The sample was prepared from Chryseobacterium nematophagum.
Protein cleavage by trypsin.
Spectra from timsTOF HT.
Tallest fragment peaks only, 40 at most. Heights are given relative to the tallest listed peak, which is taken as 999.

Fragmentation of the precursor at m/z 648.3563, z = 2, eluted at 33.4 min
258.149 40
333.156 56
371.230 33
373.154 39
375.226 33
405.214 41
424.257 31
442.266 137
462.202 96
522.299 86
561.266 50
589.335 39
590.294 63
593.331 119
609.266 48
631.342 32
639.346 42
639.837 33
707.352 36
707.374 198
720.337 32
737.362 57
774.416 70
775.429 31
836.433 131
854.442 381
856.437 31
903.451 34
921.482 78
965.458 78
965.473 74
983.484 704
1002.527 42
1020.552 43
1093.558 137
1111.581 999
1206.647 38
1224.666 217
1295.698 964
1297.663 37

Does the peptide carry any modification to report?
No, nothing to report.

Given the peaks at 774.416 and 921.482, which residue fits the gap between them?
A difference of 147.066 is observed; it matches phenylalanine (F), residue mass 147.068.

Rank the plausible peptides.
ALKEFNAFVEK
Confidence: almost certain

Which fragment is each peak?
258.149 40 ?
333.156 56 int. FNA
371.230 33 int. LKE
373.154 39 ?
375.226 33 y3
405.214 41 int. KEF
424.257 31 b4-H2O
442.266 137 b4
462.202 96 int. EFNA
522.299 86 y4
561.266 50 ?
589.335 39 b5
590.294 63 ?
593.331 119 y5
609.266 48 ?
631.342 32 ?
639.346 42 prec-H2O²⁺
639.837 33 prec-NH3²⁺
707.352 36 ?
707.374 198 y6
720.337 32 ?
737.362 57 ?
774.416 70 b7
775.429 31 ?
836.433 131 y7-H2O
854.442 381 y7
856.437 31 ?
903.451 34 ?
921.482 78 b8
965.458 78 ?
965.473 74 y8-H2O
983.484 704 y8
1002.527 42 ?
1020.552 43 b9
1093.558 137 ?
1111.581 999 y9
1206.647 38 y10-H2O
1224.666 217 y10
1295.698 964 prec
1297.663 37 ?